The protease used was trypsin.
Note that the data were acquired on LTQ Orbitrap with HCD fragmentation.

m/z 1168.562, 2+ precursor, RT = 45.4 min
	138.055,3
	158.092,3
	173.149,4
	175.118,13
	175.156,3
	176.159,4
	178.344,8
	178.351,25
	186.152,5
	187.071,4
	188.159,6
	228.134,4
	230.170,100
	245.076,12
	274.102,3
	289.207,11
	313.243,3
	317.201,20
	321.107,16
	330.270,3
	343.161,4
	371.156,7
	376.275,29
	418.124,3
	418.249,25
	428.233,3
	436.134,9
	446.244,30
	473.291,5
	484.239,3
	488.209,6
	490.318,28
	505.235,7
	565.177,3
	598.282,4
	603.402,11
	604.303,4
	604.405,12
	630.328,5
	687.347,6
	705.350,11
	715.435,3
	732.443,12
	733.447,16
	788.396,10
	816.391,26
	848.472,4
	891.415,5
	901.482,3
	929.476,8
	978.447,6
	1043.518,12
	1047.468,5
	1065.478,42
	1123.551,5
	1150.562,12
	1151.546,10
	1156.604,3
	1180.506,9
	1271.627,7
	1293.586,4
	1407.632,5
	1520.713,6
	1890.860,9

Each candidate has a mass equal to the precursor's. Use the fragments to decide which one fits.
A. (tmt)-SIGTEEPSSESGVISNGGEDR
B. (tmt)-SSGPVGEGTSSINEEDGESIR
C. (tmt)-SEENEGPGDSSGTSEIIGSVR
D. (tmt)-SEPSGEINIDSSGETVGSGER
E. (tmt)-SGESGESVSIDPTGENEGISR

D - (tmt)-SEPSGEINIDSSGETVGSGER. Number of matched b and y ions: 2 for A, 2 for B, 5 for C, 21 for D and 2 for E.

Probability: 90%
Fragment ions:
mz,ion
175.12,y(1)+ +R
505.24,y(5)+
604.30,y(6)+ +V
705.35,y(7)+ +T
891.42,y(9)+ +GE
978.45,y(10)+ +S
1065.48,y(11)+ +S
1180.51,y(12)+ +D
1293.59,y(13)+ +I
1407.63,y(14)+ +N
1520.71,y(15)+ +I
1890.86,y(19)+
317.20,b(1)+ +(tmt)-S
446.24,b(2)+ +E
630.33,b(4)+ +PS
687.35,b(5)+ +G
816.39,b(6)+ +E
929.48,b(7)+ +I
1043.52,b(8)+ +N
1156.60,b(9)+ +I
1271.63,b(10)+ +D
158.09,y(1)-NH3+
488.21,y(5)-NH3+
1047.47,y(11)-H2O+
428.23,b(2)-H2O+
289.21,a(1)+
418.25,a(2)+
788.40,a(6)+
901.48,a(7)+
187.07,int. GE
228.13,int. IN
274.10,int. SGE
343.16,int. NID
371.16,int. EPSG
484.24,int. PSGEI
598.28,int. PSGEIN
230.17,tag ion